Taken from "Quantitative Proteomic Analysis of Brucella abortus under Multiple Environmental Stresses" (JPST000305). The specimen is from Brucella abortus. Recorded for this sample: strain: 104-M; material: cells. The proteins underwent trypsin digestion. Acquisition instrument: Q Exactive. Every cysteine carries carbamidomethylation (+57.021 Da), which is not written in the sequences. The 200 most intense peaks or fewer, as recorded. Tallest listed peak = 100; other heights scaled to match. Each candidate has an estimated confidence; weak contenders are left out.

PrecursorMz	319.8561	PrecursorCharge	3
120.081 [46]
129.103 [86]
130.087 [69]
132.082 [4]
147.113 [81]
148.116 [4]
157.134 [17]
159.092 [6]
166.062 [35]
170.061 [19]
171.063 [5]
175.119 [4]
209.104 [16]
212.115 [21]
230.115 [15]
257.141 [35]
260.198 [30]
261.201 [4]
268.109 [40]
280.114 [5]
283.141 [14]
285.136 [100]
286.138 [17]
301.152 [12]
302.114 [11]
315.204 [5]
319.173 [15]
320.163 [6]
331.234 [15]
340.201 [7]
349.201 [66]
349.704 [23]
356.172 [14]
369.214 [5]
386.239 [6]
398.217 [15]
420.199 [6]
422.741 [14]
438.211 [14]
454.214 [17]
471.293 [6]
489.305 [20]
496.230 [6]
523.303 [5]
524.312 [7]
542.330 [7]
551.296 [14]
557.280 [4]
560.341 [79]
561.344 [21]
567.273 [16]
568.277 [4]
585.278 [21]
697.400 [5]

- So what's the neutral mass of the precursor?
  956.546 Da; that is (m/z − 1.00728) times 3.

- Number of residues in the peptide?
  It has 9 residues.

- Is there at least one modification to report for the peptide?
  No, none.

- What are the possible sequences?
  LFHAGTALK (high, 99%)

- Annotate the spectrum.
  147.113	y1
260.198	y2
331.234	y3
489.305	y5
560.341	y6
697.400	y7
349.201	y7^2
422.741	y8^2
398.217	b3
129.103	y1-H2O
130.087	y1-NH3
471.293	y5-H2O
542.330	y6-H2O
340.201	y7-H2O^2
209.104	internal HA
230.115	internal AGT
257.141	internal FH-CO
285.136	internal FH
301.152	internal AGTA
356.172	internal FHA
120.081	immonium F
148.116	y1+i
261.201	y2+i
286.138	internal FH+i
349.704	y7^2+i
561.344	y6+i

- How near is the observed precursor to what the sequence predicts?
  With a calculated m/z of 319.8554, the error comes to +2.2 ppm.

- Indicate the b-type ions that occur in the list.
  b3.

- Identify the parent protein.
  Phosphoribosylamine--glycine ligase (purD, Q57EV1), residues 361 to 369.